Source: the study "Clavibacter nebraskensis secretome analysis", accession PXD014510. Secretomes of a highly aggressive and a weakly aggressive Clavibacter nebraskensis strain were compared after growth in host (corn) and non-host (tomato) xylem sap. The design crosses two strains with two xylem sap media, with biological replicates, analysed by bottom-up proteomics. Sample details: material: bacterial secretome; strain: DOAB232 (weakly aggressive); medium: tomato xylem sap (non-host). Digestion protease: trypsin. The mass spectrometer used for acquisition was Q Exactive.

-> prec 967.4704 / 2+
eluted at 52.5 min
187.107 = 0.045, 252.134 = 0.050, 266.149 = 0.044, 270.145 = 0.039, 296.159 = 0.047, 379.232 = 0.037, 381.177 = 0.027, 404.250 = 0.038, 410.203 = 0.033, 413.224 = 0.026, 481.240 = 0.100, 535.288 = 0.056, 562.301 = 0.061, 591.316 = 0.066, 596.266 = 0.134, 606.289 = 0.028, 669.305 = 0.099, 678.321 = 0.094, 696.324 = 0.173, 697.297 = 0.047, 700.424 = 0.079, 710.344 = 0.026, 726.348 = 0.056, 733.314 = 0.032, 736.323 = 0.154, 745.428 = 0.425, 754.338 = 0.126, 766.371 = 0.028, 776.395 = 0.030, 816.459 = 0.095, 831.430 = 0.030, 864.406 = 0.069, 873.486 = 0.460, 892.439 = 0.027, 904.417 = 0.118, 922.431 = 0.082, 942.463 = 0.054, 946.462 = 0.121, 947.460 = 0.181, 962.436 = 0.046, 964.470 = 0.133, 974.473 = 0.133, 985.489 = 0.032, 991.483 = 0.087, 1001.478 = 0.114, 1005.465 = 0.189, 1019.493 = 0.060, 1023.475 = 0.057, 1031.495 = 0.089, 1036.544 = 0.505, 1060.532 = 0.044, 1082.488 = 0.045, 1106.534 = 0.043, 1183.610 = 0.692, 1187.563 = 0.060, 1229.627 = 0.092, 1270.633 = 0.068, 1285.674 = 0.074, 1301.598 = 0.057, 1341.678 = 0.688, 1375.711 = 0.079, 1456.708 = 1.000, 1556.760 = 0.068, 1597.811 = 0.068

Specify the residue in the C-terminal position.
It is lysine (K).

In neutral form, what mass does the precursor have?
The neutral mass is 1932.926 Da, from (m/z − 1.00728) × 2.

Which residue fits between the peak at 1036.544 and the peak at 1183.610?
Gap of 147.066 observed, consistent with residue mass 147.068 for phenylalanine (F).

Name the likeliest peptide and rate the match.
- GYGTVDGTFYGAPLMASVK (prob. 0.99)

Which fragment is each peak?
187.107 -> int(SV); 404.250 -> y4+; 535.288 -> y5+; 733.314 -> b8-H2O+; 745.428 -> y7+; 816.459 -> y8+; 873.486 -> y9+; 1036.544 -> y10+; 1183.610 -> y11+; 1341.678 -> y13+; 1456.708 -> y14+

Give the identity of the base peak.
The peak at m/z 1456.708 belongs to y14+, i.e. the last 14 residues (DGTFYGAPLMASVK), charge 1+.

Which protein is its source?
Sugar ABC transporter, substrate-binding protein (CMN_00826, A0AAI9EJN3), residues 148 to 166.

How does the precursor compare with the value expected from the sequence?
Theory gives m/z 967.4719; the error is then -1.5 ppm.

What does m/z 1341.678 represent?
m/z 1341.678 is due to y13+, that is, the last 13 residues (GTFYGAPLMASVK), charge 1+.